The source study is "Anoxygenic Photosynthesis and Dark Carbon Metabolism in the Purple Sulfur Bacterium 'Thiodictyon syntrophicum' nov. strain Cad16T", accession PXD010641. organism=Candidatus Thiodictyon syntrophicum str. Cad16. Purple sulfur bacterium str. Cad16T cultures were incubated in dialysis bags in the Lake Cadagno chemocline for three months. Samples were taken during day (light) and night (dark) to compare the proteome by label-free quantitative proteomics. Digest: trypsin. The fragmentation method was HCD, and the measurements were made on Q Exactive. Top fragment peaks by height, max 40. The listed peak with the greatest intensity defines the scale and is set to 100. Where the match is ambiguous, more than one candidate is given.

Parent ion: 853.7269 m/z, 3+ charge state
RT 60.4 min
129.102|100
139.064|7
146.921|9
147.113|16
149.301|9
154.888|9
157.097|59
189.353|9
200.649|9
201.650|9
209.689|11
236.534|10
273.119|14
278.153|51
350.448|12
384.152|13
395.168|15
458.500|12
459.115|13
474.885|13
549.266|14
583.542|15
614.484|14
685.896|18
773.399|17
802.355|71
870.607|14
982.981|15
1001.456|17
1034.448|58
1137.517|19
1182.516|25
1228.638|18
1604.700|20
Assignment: GVESGGAVEGLPSHTFPTDDGGVDMK
ID confidence: 90%
Other contenders: -
Theoretical neutral mass: 2558.1595 Da; Intensity explained: 57%; Cleavages seen: 8 of 25; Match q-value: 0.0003; Taxon: Candidatus Thiodictyon; Observed mass: 2558.159 Da; Order not shown by the fragments: G1-V2, S4-A7, V8-L11, P12-F16, P17-G21, G22-D24
Identified fragments: 129.102 [a2]; 147.113 [y1]; 157.097 [b2]; 273.119 [internal SGGA]; 278.153 [y2]; 549.266 [y5]; 802.355 [y15^2+]; 1001.456 [y19^2+]; 1034.448 [y10]; 1137.517 [y23^2+]